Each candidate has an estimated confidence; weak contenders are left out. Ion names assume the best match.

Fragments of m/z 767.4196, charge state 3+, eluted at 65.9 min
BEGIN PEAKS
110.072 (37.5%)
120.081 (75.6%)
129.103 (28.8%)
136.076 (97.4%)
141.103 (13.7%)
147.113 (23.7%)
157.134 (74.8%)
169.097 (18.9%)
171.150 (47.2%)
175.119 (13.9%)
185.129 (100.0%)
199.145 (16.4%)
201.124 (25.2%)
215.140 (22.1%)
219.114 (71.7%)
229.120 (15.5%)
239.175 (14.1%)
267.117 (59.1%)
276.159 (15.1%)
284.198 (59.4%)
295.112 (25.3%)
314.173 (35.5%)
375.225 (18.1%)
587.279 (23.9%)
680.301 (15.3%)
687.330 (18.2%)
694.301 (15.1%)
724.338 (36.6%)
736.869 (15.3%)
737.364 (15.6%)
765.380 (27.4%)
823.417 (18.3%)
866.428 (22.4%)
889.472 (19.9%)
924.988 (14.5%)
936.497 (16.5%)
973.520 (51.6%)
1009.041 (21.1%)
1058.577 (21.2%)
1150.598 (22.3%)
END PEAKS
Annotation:
129.103  y1-18
147.113  y1
157.134  a2
185.129  b2
276.159  y2
284.198  b3
375.225  y3
889.472  y17^2+
924.988  y18^2+
973.520  y19^2+
1009.041  y20^2+
1058.577  y21^2+
Rank 1: ALVAPASLIAQNAGIEGEVVVEK and a sodium ion in place of a proton (+21.982 Da), position not fixed by the fragments (prob. 0.40)

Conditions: Digested with trypsin. Fragmentation method: HCD.